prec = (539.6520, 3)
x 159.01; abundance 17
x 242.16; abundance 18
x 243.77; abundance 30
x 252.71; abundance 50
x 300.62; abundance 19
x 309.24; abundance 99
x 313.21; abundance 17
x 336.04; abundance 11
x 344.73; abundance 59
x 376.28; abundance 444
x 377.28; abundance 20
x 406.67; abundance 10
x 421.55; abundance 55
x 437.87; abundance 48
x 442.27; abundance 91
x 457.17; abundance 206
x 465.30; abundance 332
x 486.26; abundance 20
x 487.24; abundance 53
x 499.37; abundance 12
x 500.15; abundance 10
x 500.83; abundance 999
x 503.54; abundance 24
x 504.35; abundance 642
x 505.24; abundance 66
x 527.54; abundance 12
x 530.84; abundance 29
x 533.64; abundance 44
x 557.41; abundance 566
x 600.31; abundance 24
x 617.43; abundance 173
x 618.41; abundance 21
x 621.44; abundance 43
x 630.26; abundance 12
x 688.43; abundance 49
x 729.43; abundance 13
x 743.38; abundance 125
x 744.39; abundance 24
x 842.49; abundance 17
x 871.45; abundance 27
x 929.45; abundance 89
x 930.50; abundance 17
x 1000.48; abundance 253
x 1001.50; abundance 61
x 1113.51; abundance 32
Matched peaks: 252.71 (y2^2); 309.24 (y3^2); 344.73 (y4^2); 376.28 (y1); 377.28 (y1+i); 437.87 (y5^2); 465.30 (b6^2); 486.26 (y2-H2O); 500.83 (b7^2); 504.35 (y2); 505.24 (y2+i); 533.64 (parent-H2O^3); 557.41 (b8^2); 600.31 (y3-NH3); 617.43 (y3); 618.41 (y3+i); 621.44 (b9^2); 630.26 (b4); 688.43 (y4); 743.38 (b5); 744.39 (b5+i); 929.45 (b6); 930.50 (b6+i); 1000.48 (b7); 1001.50 (b7+i); 1113.51 (b8)
Top hit: [TMT6plex]-VEGDIWALQK[TMT6plex] - 99%
Modifications: a TMT 6/10/11-plex tag on the N-terminus and a TMT 6/10/11-plex tag on K10
Precursor error: +0.1 ppm
Matched intensity: 87%
Cleavages seen: 6 of 9
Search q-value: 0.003
Species: Homo sapiens
Measured neutral mass: 1615.934 Da
Order taken from the database: V1-D4

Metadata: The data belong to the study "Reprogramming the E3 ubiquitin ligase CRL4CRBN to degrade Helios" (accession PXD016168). Biological source: Homo sapiens. Digest: trypsin. Fragmentation was carried out by CID, with Orbitrap Fusion Lumos as the instrument. Fragments were measured at unit resolution, so match them within 0.5 m/z.